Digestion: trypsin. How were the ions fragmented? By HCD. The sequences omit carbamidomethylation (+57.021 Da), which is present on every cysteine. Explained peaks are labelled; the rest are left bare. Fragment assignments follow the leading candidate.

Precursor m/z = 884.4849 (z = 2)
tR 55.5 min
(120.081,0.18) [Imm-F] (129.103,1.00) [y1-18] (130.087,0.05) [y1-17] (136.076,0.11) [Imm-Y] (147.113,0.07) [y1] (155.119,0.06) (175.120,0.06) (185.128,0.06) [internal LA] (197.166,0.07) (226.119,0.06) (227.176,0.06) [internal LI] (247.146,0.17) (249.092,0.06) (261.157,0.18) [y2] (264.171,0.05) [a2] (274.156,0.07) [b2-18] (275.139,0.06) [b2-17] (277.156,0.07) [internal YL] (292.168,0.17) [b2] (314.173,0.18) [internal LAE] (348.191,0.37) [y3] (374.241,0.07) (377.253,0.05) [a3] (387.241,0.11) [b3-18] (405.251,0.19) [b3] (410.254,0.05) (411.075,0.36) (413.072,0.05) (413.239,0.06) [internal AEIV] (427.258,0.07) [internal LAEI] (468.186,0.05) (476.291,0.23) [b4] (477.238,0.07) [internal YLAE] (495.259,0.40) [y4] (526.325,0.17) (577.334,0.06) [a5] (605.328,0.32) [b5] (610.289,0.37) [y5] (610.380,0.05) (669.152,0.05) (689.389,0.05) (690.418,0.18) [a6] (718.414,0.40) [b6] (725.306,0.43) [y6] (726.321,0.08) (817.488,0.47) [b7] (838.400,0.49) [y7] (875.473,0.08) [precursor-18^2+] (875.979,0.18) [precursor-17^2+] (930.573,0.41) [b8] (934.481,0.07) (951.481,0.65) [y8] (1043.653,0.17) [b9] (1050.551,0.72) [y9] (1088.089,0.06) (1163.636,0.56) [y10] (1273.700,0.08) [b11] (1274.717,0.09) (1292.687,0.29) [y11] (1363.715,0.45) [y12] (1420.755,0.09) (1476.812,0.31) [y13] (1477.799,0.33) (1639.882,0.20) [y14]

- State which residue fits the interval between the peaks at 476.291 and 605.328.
  Subtraction gives 129.037, which matches the residue mass of glutamate (E) (129.043).

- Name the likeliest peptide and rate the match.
  KYLAEIVLIDDFSNK (confidence 0.99)